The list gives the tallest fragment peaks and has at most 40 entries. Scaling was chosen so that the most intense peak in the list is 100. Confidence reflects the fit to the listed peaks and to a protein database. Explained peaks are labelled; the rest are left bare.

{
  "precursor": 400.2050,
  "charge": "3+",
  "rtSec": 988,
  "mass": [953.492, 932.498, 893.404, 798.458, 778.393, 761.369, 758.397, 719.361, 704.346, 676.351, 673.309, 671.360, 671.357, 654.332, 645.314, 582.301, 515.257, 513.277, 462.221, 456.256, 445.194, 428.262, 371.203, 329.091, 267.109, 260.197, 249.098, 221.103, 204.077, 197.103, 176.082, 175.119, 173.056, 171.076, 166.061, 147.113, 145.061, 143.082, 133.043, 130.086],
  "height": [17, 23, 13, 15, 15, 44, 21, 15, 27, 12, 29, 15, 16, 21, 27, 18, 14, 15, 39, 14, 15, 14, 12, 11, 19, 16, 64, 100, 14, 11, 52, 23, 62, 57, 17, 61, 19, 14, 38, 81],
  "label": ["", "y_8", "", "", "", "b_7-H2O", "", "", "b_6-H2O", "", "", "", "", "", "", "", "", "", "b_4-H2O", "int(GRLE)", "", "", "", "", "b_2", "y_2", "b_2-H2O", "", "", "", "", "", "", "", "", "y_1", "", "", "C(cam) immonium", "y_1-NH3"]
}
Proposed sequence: EHGRLEGC[+57.0215]LK (prob. 0.90)
Chemical formula: C49H83N17O16S
Monoisotopic mass: 1197.5924 Da
Protein: C-type lectin domain family 11 member A (CLEC11A, A0A9L0TE40)
Observed mass: 1197.593 Da

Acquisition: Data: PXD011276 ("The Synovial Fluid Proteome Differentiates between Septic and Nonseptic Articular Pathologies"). Material from Equus caballus was analysed. Sample details: material: synovial fluid; health: osteochondrosis; extract: ProteoMiner low-abundance protein enrichment, on-bead tryptic digest. Protein digestion was performed with trypsin. For these measurements the instrument was Q Exactive.